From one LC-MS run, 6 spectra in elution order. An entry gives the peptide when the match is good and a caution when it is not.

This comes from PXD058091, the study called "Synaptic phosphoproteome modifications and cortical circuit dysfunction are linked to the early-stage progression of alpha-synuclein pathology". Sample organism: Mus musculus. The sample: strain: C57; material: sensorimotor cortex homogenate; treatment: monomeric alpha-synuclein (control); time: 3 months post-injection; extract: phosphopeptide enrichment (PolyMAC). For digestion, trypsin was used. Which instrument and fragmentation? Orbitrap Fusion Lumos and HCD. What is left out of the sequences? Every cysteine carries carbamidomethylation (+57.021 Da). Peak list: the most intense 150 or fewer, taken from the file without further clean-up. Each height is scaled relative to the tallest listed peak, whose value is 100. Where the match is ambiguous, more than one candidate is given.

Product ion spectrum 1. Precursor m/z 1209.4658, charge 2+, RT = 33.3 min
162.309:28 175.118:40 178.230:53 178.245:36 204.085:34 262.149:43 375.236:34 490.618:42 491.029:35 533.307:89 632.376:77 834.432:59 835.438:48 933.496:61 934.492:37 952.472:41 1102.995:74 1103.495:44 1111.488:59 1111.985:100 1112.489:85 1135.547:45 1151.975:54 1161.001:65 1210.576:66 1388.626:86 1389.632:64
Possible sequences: {"SCDNASAKS(ph)S(ph)DSDVSDVSAISR": "35%", "S(ph)CDNASAKS(ph)SDSDVSDVSAISR": "10%", "SCDNAS(ph)AKS(ph)SDSDVSDVSAISR": "10%", "S(ph)CDNAS(ph)AKSSDSDVSDVSAISR": "10%", "something else": "35%"}
Neutral mass: 2416.917 Da
Peak identities, assuming the first: y1 175.118 | y2 262.149 | y3 375.236 | y5 533.307 | y6 632.376 | y8 834.432 | y8 M+1 835.438 | y9 933.496 | y9 M+1 934.492 | y11 1135.547

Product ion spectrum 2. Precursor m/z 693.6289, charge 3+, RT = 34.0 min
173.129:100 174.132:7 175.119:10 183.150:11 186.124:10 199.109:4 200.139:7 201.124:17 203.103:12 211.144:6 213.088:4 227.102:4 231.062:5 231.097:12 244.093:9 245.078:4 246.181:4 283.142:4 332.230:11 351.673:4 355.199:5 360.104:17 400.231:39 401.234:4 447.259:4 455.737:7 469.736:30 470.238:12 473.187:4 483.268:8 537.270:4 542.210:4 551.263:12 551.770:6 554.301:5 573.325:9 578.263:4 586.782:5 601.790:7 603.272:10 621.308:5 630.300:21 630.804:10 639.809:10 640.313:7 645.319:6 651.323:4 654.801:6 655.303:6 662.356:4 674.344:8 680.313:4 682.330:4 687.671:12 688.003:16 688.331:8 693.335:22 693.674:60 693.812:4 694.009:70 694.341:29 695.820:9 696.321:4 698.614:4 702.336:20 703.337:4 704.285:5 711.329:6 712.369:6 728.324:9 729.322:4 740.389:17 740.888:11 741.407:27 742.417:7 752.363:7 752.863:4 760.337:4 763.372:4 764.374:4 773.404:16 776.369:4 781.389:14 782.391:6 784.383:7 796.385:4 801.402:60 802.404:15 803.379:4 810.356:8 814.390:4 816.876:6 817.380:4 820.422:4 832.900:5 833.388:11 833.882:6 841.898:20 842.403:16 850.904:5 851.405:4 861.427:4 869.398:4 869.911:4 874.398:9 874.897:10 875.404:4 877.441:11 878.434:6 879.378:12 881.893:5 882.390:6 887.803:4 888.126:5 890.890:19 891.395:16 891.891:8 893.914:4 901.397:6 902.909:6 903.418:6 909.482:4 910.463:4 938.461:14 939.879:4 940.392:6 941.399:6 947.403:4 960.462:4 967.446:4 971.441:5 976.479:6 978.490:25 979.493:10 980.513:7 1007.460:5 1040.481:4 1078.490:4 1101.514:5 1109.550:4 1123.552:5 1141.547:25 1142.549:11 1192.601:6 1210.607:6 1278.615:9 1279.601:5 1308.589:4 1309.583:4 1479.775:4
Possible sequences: {"SIDDEITEAKS(ph)GTAT(ph)PQR": "95%"}
Calculated monoisotopic mass: 2077.8606 Da; Share of listed intensity explained: 22%; Backbone bonds with an ion: 5 of 17; Neutral mass: 2077.865 Da
Peak identities: a2 173.129 | a2 M+1 174.132 | y1 175.119 | b2 201.124 | int DDE 360.104 | y3 400.231 | y3 M+1 401.234 | int IDDE 473.187 | y4-H3PO4 483.268 | b5-H2O 542.210 | y5-H3PO4 554.301 | y12-H3PO4++ 654.801 | b6-H2O 655.303 | y7-H3PO4 712.369 | y13++ 760.337 | y7 810.356 | y15-H3PO4++ 833.388 | y8-H3PO4 879.378 | y16-H3PO4++ 890.890 | y16-H3PO4++ M+1 891.395 | y16-H3PO4++ M+2 891.891 | y16++ 939.879 | y9-H3PO4 1007.460 | y12-H3PO4 1308.589 | y12-H3PO4 M+1 1309.583
Further peaks fit a co-eluting peptide: RGQTCVVHYTGMLEDGKK (3+), giving y3 332.230 | y4 447.259 | b5 603.272 | b6 702.336 | b7 801.402 | y7 820.422 | y8 877.441 | b8 938.461 | y9 978.490 | y11 1278.615

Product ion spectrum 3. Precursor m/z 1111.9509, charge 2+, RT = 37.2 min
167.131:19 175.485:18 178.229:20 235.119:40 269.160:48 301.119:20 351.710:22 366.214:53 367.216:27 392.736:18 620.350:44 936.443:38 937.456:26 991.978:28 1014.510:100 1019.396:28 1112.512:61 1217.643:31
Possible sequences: {"AEDSYTSQHTS(ph)PESEGAPHL": "55%", "something else": "45%"}
Neutral mass: 2221.887 Da
Peak identities: y2 269.160 | y3 366.214 | y3 M+1 367.216 | y9 936.443 | b9 1019.396

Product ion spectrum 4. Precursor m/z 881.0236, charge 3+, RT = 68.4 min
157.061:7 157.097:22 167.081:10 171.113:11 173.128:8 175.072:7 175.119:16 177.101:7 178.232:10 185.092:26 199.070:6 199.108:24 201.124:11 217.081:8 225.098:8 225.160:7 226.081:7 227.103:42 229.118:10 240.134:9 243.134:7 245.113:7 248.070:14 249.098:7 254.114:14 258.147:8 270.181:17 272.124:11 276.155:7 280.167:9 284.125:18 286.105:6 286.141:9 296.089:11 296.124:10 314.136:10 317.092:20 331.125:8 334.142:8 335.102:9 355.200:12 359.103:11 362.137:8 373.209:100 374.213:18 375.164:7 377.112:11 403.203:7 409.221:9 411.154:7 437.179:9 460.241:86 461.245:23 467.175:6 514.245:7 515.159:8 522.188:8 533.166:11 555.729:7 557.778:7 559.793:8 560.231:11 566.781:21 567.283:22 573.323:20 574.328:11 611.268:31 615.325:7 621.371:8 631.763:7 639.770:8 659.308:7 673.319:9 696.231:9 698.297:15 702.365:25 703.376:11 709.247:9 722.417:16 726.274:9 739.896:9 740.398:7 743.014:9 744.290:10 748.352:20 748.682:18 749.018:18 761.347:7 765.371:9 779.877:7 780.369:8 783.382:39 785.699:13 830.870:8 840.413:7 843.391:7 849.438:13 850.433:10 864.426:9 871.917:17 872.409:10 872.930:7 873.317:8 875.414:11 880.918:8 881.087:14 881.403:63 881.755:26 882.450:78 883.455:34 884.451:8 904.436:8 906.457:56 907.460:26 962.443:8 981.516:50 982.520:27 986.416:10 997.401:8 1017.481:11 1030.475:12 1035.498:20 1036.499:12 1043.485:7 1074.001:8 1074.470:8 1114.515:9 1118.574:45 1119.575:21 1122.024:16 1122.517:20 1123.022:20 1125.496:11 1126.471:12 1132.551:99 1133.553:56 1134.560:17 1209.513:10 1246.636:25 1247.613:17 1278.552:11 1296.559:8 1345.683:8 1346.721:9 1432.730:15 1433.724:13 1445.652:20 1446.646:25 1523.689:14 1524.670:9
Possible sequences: {"SSCSEYSPSIES(ph)DPEGFEISPEK": "80%", "SSCSEYS(ph)PSIESDPEGFEISPEK": "10%", "SSCSEYSPS(ph)IESDPEGFEISPEK": "10%"}
Neutral mass: 2640.049 Da
Peak identities, assuming the first: b2-H2O 157.061 | b2 175.072 | int SPS-H2O 254.114 | y2-H2O 258.147 | int SPS 272.124 | y2 276.155 | int PEG 284.125 | int SPE-H2O 296.124 | int SPE 314.136 | b3-H2O 317.092 | int EGF 334.142 | b3 335.102 | y3-H2O 355.200 | int CSE-H2O 359.103 | y3 373.209 | y3 M+1 374.213 | int CSE 377.112 | y4 460.241 | y4 M+1 461.245 | int SEYS 467.175 | b5-H2O 533.166 | y10-H2O++ 557.778 | int PEGFE 560.231 | y10++ 566.781 | y10++ M+1 567.283 | y5 573.323 | y5 M+1 574.328 | int PEGFEI 673.319 | b6-H2O 696.231 | y6 702.365 | int PSIES(ph)D 709.247 | y7 849.438 | y16-H3PO4++ 871.917 | y8 906.457 | y8 M+1 907.460 | y9-H2O 1017.481 | y9 1035.498 | y9 M+1 1036.499 | y10 1132.551 | y10 M+1 1133.553 | y10 M+2 1134.560 | y13-H3PO4 1445.652 | y13-H3PO4 M+1 1446.646
Further peaks fit a co-eluting peptide: LGVEPSHDDCVSVQHVCTIVSFR (3+), giving b2 171.113 | y1 175.119 | b3 270.181 | y3 409.221 | y5 621.371 | y6 722.417 | y7 882.450 | y8 981.516 | y9 1118.574 | y10 1246.636 | b12 1296.559 | y12 1432.730 | b14 1523.689

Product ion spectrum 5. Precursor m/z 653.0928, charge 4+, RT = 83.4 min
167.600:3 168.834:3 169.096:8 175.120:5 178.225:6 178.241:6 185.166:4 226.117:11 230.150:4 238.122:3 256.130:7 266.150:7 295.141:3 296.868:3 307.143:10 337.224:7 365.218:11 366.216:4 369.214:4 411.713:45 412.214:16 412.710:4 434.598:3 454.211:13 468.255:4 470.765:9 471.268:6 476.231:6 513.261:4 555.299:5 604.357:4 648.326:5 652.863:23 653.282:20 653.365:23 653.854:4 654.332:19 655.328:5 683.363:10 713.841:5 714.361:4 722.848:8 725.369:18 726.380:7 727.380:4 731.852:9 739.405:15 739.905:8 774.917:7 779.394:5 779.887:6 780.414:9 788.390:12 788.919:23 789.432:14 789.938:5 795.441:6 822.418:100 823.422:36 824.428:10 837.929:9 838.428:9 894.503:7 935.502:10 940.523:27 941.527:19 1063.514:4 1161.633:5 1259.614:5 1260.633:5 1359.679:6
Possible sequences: {"STKPSLS(ph)PGKPQSSLVIPASLFCK": "65%", "STKPS(ph)LSPGKPQSSLVIPASLFCK": "10%", "S(ph)TKPSLSPGKPQSSLVIPASLFCK": "5%", "something else": "20%"}
Neutral mass: 2608.342 Da
Peak identities, assuming the first: int PA 169.096 | int PQ 226.117 | int TK 230.150 | int PAS 256.130 | y2 307.143 | int IPAS 369.214 | y7++ 411.713 | y7++ M+1 412.214 | y3 454.211 | y8++ 468.255 | b7-H3PO4 683.363 | b14-H2O++ 722.848 | y6 725.369 | b14++ 731.852 | b15-H3PO4++ 739.405 | b15-H3PO4++ M+1 739.905 | b15-H2O++ 779.394 | b15-NH3++ 779.887 | b8-H3PO4 780.414 | b15++ 788.390 | y7 822.418 | y7 M+1 823.422 | y7 M+2 824.428 | b16++ 837.929 | b16++ M+1 838.428 | y8 935.502 | b10 1063.514

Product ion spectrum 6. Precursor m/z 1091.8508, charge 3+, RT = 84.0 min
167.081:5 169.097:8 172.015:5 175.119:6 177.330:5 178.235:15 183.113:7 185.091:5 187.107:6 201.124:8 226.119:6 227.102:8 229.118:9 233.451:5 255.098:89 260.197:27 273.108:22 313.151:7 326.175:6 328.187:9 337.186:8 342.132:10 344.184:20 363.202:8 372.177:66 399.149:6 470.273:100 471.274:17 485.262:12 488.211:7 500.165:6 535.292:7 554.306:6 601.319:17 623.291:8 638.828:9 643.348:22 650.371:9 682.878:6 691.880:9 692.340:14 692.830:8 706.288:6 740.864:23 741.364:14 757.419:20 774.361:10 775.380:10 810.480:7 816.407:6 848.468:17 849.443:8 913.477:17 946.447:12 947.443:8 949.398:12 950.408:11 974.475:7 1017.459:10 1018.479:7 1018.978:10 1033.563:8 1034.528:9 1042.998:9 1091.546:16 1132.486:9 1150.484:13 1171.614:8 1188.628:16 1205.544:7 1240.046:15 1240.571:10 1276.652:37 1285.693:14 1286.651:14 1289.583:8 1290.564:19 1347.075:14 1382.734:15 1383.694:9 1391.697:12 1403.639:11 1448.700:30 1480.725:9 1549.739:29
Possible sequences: {"SPGAFDMSGVGGSLAESVGSPPPAATPTPT(ph)PPTR": "45%", "SPGAFDMSGVGGSLAESVGSPPPAATPT(ph)PTPPTR": "40%", "something else": "15%"}
Neutral mass: 3272.531 Da
Peak identities, assuming the first: b2-H2O 167.081 | y1 175.119 | b2 185.091 | int PGA 226.119 | b4 313.151 | int PPAA 337.186 | int PPPA 363.202 | y4 470.273 | y4 M+1 471.274 | int PPPAAT 535.292 | y13-H3PO4++ 643.348 | y14-H3PO4++ 691.880 | y13++ 692.340 | b7 706.288 | y14++ 740.864 | y14++ M+1 741.364 | y15-H2O++ 775.380 | y8-H3PO4 848.468 | y8 946.447 | y8 M+1 947.443 | b13-H2O 1132.486 | b13 1150.484 | y12-H3PO4 1188.628 | y13-H3PO4 1285.693 | y14-H3PO4 1382.734 | y14 1480.725 | y15-H2O 1549.739